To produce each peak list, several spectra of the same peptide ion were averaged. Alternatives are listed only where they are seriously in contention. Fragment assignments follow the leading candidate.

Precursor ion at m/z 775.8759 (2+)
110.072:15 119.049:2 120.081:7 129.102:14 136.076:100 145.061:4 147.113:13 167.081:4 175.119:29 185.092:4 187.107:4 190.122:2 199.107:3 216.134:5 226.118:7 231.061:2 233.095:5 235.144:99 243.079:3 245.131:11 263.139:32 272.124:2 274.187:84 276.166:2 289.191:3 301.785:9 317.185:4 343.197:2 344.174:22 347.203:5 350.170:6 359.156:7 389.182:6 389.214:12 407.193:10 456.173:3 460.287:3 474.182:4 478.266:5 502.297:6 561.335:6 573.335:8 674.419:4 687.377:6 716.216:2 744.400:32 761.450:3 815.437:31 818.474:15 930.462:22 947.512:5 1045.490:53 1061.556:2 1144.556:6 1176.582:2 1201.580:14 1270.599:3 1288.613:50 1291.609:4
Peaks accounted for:
  136.076 Y immonium
  145.061 int. SG
  175.119 y1
  187.107 int. VS
  231.061 int. DD
  235.144 a2
  245.131 b2-H2O
  263.139 b2
  272.124 int. GVD
  274.187 y2
  343.197 int. VSGV
  350.170 b3
  359.156 int. SGVD
  389.182 b4-H2O
  389.214 y3
  407.193 b4
  502.297 y4
  573.335 y5
  687.377 y6
  744.400 y7
  815.437 y8
  930.462 y9
  1045.490 y10
  1144.556 y11
  1201.580 y12
  1270.599 y13-H2O
  1288.613 y13
Hits:
1. YVSGVDDAGNAIDVR [99%]
Monoisotopic mass: 1549.7372 Da
Protein's organism: Escherichia coli

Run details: Sample from Escherichia coli. Fragmentation type: HCD.